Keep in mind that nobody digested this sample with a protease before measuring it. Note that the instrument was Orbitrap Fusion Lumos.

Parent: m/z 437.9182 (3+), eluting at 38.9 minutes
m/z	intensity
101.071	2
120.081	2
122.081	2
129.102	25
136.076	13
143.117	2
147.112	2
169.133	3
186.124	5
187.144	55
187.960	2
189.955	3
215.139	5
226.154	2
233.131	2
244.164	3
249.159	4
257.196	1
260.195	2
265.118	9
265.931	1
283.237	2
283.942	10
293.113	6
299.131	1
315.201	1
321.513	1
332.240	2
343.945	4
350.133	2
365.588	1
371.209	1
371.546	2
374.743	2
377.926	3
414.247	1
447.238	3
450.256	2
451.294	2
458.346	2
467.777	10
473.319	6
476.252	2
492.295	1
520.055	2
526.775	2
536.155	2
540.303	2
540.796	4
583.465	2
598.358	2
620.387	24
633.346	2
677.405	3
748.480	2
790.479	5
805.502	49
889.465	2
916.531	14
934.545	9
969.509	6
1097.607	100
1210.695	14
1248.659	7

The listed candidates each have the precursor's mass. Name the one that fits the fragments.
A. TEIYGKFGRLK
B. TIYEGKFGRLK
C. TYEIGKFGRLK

Option: B; peptide: TIYEGKFGRLK.

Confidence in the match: very high, 99%
Explained peaks:
120.08: Imm-F
129.10: y1-H2O
136.08: Imm-Y
147.11: y1
186.12: internal-GK
187.14: a2
215.14: b2
260.20: y2
265.12: internal-YE-CO
293.11: internal-YE
350.13: internal-YEG
374.74: y6(2+)
467.78: y8(2+)
473.32: y4
526.78: b9(2+)
540.30: y9-H2O(2+)
540.80: y9-NH3(2+)
620.39: y5
748.48: y6
805.50: y7
916.53: y8-H2O
934.55: y8
1097.61: y9
1210.70: y10